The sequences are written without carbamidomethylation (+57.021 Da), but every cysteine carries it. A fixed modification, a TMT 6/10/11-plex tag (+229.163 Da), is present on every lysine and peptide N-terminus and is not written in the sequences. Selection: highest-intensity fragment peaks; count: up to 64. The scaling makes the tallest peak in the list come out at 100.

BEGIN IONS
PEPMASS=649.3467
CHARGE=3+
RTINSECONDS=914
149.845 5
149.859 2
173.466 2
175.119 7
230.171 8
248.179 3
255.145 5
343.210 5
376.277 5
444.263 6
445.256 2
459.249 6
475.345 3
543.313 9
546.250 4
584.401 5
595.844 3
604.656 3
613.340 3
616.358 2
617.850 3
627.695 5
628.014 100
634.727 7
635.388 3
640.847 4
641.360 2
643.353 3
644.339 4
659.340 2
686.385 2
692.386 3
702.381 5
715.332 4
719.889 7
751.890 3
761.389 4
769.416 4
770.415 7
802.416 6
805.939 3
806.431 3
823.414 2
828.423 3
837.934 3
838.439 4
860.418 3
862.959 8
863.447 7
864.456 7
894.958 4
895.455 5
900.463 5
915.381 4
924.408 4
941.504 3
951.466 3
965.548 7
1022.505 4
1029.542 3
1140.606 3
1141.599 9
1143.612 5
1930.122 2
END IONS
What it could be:
1. VDTSERPVM[+15.9949]LTEAPR (confidence 0.99)
Modified residues: oxidation on M9; Formula: C79[13C]4H141N22[15N]O28S; Calculated mass: 1945.0142 Da; Mass error: +2.1 ppm; Explained intensity: 48%; From protein: Actin-related protein (ACT2, O24426); Species: Chlamydomonas reinhardtii; Residues whose order the peaks leave open: V1-D2, T3-E5, P7-M9, L10-E12
What each peak is:
175.119 → y1
230.171 → intact tag
255.145 → y2-NH3
343.210 → y3
444.263 → b2
459.249 → b6^2+
628.014 → parent-CH4SO^3+
686.385 → y6
719.889 → y13-CH4SO^2+
751.890 → y13^2+
761.389 → b5
802.416 → b12^2+
837.934 → b13^2+
838.439 → b13^2+ iso1
900.463 → b6-NH3
965.548 → y9-CH4SO
1029.542 → y9

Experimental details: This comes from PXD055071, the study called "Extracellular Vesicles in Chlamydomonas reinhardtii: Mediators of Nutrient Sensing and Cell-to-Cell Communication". The sample was obtained from Chlamydomonas reinhardtii. Sample details: material: extracellular vesicles from culture medium. Digestion protease: trypsin. MS/MS on Orbitrap Fusion, fragmentation by HCD.